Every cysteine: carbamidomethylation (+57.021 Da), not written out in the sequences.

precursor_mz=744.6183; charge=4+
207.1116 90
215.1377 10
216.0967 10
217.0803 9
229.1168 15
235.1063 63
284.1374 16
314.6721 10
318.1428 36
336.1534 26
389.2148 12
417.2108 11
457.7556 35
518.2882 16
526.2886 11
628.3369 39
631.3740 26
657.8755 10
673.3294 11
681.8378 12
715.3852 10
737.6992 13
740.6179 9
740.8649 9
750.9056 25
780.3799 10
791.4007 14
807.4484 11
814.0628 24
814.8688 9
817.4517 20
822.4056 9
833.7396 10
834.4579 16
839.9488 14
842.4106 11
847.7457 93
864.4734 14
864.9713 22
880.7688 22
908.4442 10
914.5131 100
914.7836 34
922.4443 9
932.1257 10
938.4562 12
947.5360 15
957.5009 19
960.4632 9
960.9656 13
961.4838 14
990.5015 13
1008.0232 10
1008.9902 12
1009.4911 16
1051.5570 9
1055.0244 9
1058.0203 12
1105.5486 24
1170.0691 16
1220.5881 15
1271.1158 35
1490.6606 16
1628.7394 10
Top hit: YATVTTETEWDRLTQEHPWLLTER
Match confidence: 99%
Formula: C133H199N35O43
Calculated monoisotopic mass: 2974.4461 Da
Mass error: -0.7 ppm
Share of listed intensity explained: 51%
Bonds covered: 14 of 23
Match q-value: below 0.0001
Source protein: ATP-citrate synthase (ACLY, A0A671Y249)
Location: 31-54
Species: Sparus aurata
Precursor neutral mass: 2974.444 Da
Identified fragments: 207.11 is a(2) | 215.14 is int(LT) | 235.11 is b(2) | 284.14 is int(PW) | 318.14 is b(3)-H2O | 336.15 is b(3) | 417.21 is b(4)-H2O | 457.76 is y(7)²⁺ | 518.29 is y(4) | 526.29 is y(8)²⁺ | 631.37 is y(5) | 780.38 is y(18)³⁺ | 814.06 is y(19)³⁺ | 817.45 is y(6) | 839.95 is y(13)²⁺ | 847.75 is y(20)³⁺ | 880.77 is y(21)³⁺ | 990.50 is y(15)²⁺ | 1051.56 is y(8) | 1055.02 is y(16)²⁺ | 1105.55 is y(17)²⁺ | 1170.07 is y(18)²⁺ | 1220.59 is y(19)²⁺ | 1271.12 is y(20)²⁺

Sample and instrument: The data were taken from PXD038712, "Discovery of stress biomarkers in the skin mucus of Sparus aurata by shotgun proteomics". Taxon: Sparus aurata. Conditions of this sample: material: skin mucus; treatment: hypoxia. The protein sample was treated with trypsin for digestion. Spectra were acquired on Q Exactive.